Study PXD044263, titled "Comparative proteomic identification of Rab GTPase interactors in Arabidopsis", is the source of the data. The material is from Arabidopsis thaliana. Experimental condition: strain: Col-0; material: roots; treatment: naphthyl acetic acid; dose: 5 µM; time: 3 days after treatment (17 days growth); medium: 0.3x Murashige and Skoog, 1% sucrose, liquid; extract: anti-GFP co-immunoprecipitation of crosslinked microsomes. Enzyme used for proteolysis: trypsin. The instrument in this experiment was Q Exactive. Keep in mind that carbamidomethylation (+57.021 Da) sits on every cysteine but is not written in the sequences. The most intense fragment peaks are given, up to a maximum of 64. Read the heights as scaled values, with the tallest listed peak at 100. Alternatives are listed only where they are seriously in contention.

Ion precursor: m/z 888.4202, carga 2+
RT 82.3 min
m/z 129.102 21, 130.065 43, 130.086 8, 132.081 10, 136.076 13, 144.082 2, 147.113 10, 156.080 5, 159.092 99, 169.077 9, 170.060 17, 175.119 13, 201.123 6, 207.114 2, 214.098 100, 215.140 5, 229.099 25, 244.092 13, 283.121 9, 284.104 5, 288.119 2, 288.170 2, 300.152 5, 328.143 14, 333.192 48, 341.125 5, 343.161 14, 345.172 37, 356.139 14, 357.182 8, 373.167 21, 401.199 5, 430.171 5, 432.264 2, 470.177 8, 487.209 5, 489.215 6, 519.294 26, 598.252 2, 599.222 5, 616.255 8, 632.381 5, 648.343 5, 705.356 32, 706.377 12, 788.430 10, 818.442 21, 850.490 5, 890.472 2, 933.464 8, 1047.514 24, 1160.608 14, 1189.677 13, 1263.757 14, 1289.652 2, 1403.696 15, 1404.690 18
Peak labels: 147.113 -> y_1, 333.192 -> y_2, 432.264 -> y_3, 519.294 -> y_4, 648.343 -> y_5, 705.356 -> y_6, 818.442 -> y_7, 933.464 -> y_8, 1047.514 -> y_9, 1160.608 -> y_10, 1289.652 -> y_11, 1403.696 -> y_12, 373.167 -> b_2, 487.209 -> b_3, 616.255 -> b_4, 129.102 -> y_1-H2O, 130.086 -> y_1-NH3, 470.177 -> b_3-NH3, 598.252 -> b_4-H2O, 599.222 -> b_4-NH3, 345.172 -> a_2, 244.092 -> int. NE, 343.161 -> int. IND, 430.171 -> int. WNE, 159.092 -> immonium W, 1404.690 -> y_12 iso1
Peptide: WWNEINDLGESVWK, probability 99%
Modified residues: none | Chemical formula: C83H114N20O24 | Explained intensity: 55% | Observed mass: 1774.826 Da | Order taken from the database: none